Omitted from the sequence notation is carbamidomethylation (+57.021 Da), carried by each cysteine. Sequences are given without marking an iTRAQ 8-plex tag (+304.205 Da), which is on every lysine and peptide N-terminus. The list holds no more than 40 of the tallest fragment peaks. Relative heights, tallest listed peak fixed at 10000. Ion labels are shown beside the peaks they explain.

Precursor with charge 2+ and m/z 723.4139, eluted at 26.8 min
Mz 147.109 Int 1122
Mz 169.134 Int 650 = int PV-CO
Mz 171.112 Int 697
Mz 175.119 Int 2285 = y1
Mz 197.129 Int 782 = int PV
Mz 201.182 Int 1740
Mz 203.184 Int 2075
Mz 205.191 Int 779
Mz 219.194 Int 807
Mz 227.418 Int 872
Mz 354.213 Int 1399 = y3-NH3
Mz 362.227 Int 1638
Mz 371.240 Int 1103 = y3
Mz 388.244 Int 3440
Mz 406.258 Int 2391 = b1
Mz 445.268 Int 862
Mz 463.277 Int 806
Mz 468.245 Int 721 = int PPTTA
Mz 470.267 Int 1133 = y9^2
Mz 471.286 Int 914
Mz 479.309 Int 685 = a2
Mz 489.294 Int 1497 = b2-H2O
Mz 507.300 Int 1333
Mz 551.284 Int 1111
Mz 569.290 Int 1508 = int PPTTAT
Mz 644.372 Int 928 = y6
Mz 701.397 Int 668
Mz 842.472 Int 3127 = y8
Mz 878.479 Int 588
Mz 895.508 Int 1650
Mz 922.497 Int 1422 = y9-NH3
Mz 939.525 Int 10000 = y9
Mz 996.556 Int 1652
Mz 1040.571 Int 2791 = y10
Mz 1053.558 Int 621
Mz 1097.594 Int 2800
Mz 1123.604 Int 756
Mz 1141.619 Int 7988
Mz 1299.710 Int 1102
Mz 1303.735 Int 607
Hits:
1) TTPPTTATPVR (very high, 99%)
Modified residues: only the fixed ones | Molecular formula: C56[13C]7H108N17[15N]O20 | Calculated monoisotopic mass: 1444.8192 Da | Error: -4.1 ppm | Intensity explained: 47% | Species: Capra hircus | Observed mass: 1444.813 Da | Order not shown by the fragments: P4-T5, T6-T8, P9-V10

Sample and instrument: Source organism: Capra hircus. Proteolytic enzyme: trypsin. Instrument for these spectra: Q Exactive HF.